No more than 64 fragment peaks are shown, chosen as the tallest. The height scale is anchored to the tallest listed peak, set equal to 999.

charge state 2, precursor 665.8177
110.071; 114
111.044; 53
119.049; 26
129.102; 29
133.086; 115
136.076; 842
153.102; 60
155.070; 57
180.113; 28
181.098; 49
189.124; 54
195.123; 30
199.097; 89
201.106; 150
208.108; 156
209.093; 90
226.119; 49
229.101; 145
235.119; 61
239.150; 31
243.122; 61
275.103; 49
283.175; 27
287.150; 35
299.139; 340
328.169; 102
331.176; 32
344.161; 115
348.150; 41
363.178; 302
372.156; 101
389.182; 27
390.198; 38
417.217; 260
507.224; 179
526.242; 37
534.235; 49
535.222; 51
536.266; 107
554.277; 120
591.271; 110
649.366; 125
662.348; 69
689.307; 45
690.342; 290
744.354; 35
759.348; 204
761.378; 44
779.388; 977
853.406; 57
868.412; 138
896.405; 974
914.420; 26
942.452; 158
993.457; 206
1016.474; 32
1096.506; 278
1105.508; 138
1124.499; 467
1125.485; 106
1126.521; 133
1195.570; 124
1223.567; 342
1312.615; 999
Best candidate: QPYYPQHPMVA
Match probability: 0.99
Other candidates: n/a
Mods: none
Intensity explained: 65%
Species: Homo sapiens
Measured neutral mass: 1329.621 Da
Fragment annotation:
779.39 → y7
896.41 → b7-H2O
136.08 → immonium Y
1124.50 → b9-H2O
1223.57 → b10-H2O
363.18 → internal PQH
690.34 → internal PQHPMV
417.22 → y4
993.46 → b8-H2O
759.35 → b6-H2O
942.45 → y8
208.11 → b2-H2O
201.11 → internal PM-CO
229.10 → internal PM
1105.51 → y9
554.28 → y5
110.07 → immonium H
591.27 → internal PQHPM
1125.49 → b9-NH3
328.17 → internal PMV
372.16 → b3-NH3
209.09 → b2-NH3
235.12 → internal HP
189.12 → y2
535.22 → b4-NH3
534.24 → b4-H2O
226.12 → b2
390.20 → y7++
526.24 → internal YPQH
389.18 → b3
914.42 → b7

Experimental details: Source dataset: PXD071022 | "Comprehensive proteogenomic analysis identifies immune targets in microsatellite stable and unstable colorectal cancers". The specimen is from Homo sapiens. Experimental condition: material: primary tumor tissue (colon); clinical group: colorectal adenocarcinoma; extract: HLA class I peptides (W6/32 immunoprecipitation). Enzyme: none (no digestion step). These spectra were measured on Orbitrap Ascend.